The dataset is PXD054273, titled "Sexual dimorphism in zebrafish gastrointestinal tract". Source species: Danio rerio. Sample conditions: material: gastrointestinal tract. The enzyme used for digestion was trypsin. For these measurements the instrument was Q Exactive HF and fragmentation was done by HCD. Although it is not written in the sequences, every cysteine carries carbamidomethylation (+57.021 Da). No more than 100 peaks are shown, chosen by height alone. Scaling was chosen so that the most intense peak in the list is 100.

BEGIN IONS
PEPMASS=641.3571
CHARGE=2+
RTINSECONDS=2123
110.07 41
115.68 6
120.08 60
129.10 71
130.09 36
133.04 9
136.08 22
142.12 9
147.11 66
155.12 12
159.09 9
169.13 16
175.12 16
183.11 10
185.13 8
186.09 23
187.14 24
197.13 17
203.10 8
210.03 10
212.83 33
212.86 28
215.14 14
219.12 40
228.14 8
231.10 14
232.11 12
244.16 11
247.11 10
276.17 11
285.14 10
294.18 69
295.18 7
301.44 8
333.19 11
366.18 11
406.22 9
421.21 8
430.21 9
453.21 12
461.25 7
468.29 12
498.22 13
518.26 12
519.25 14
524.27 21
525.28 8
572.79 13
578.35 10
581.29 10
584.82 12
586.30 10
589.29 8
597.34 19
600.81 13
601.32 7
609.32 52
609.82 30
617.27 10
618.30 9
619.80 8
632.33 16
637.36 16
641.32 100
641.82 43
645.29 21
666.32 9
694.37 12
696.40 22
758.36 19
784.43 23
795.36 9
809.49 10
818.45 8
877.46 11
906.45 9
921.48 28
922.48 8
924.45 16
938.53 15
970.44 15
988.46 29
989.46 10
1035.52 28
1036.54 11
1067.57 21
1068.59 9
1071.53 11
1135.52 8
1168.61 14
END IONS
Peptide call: LTEELVEHIAK (prob. 99%)
PTMs: none
Precursor mass error: +1.6 ppm
Intensity explained: 26%
Backbone bonds with an ion: 8 of 10
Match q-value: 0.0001
Marked peaks:
immonium H 110.07
y1-H2O 129.10
y1-NH3 130.09
y1 147.11
a2 187.14
b2-H2O 197.13
b2 215.14
VEH internal 366.18
y8-NH3++ 461.25
y4 468.29
y9-H2O++ 525.28
y10++ 584.82
b5 586.30
y5 597.34
y6 696.40
y7 809.49
y8 938.53
y9 1067.57
y10 1168.61